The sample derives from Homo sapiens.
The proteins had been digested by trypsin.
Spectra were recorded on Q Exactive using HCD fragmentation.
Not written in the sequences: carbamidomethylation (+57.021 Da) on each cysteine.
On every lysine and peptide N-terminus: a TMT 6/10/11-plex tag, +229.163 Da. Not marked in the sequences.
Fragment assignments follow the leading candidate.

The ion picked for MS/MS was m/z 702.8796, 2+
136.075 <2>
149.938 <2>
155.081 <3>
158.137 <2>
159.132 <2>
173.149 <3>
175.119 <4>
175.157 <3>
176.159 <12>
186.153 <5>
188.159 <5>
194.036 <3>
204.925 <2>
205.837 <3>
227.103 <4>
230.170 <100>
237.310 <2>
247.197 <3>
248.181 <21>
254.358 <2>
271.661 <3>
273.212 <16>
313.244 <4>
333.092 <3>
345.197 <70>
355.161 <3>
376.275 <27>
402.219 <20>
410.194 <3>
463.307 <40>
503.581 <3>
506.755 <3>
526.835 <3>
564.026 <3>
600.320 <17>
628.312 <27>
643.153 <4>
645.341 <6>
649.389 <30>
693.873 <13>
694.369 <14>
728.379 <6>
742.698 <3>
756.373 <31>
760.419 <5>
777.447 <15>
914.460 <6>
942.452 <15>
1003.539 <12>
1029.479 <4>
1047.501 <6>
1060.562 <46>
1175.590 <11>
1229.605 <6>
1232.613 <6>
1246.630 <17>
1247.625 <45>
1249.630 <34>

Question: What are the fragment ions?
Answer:
  155.081 internal GP
  227.103 internal PE
  230.170 intact tag
  345.197 b1
  355.161 internal PEQ
  376.275 y1
  402.219 b2
  463.307 y2
  600.320 a4
  628.312 b4
  649.389 y3
  693.873 p-H2O^2
  694.369 p-NH3^2
  728.379 a5
  756.373 b5
  760.419 y4-NH3
  777.447 y4
  914.460 a6
  942.452 b6
  1003.539 y6
  1029.479 b7
  1060.562 y7

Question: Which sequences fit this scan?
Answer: N[+0.9840]GPEQWSK
Certainty: confident